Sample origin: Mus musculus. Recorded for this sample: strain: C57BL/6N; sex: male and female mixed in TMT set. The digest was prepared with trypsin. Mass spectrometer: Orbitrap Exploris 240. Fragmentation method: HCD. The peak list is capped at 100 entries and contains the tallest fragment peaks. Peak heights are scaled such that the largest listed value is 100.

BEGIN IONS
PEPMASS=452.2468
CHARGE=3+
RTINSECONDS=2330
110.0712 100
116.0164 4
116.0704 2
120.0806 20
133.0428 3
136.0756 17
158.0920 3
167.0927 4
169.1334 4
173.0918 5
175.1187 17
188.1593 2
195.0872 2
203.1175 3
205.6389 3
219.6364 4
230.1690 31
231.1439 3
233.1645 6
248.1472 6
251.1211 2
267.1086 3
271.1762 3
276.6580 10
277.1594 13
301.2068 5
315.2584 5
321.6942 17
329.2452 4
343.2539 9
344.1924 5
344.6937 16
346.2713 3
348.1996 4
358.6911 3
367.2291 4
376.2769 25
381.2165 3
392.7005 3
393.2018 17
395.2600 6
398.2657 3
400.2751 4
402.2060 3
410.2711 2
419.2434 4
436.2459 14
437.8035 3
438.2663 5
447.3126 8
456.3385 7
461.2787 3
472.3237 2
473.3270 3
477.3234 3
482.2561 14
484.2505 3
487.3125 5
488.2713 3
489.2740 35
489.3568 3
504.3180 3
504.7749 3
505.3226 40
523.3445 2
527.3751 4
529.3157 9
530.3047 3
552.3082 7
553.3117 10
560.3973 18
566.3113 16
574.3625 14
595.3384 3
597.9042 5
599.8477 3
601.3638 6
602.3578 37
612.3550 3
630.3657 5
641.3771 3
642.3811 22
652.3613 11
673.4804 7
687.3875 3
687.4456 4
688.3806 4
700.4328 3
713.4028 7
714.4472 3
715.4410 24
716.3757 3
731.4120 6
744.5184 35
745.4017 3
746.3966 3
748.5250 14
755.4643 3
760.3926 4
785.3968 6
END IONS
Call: (tmt)-HDLGHFMLR
Match probability: 99%
PTMs: a TMT 6/10/11-plex tag on the N-terminus | Formula: C58[13C]4H96N17[15N]O14S | Precursor mass error: +0.5 ppm | Source protein: Flavin reductase (NADPH) (Blvrb, Q923D2) | Location: 179-187 | Protein's organism: Mus musculus | Observed mass: 1353.719 Da | Order not fixed by the main ion series: M7-L8
Ions assigned: 175.12 [y1]; 419.24 [y3]; 566.31 [y4]; 760.39 [y6]; 367.23 [b1]; 482.26 [b2]; 595.34 [b3]; 652.36 [b4]; 158.09 [y1-17]; 271.18 [y2-17]; 110.07 [Imm-H]; 120.08 [Imm-F]; 230.17 [whole tag]